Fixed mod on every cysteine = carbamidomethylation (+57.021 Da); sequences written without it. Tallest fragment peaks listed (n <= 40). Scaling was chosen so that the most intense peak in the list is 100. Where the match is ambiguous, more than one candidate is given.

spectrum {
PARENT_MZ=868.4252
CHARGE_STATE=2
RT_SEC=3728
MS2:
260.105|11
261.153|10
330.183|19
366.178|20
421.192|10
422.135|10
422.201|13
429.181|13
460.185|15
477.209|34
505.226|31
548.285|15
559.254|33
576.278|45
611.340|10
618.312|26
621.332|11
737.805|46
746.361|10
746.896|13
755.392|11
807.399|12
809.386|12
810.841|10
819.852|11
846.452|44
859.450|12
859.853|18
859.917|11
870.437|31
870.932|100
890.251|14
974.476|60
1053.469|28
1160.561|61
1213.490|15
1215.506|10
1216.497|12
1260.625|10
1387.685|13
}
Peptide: AYNQVWDLQIDENK 0.99
Modified residues: none; Molecular formula: C77H114N20O26; Calculated monoisotopic mass: 1734.8213 Da; Mass error: +8.4 ppm; Explained intensity: 42%; Cleavages seen: 9 of 13; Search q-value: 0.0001; Neutral mass: 1734.836 Da
Identified fragments: 1160.561: y_9, 974.476: y_8, 576.278: b_5, 477.209: b_4, 559.254: b_5-NH3, 505.226: y_4, 618.312: y_5, 460.185: b_4-NH3, 548.285: a_5, 1387.685: y_11, 859.450: y_7, 859.917: precursor-NH3²⁺, 746.361: y_6, 261.153: y_2

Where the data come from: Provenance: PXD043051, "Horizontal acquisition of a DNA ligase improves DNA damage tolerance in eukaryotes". Derived from Adineta vaga. Experimental condition: material: whole animal soluble protein extract. Protein digestion was performed with trypsin. The instrument used was timsTOF Pro.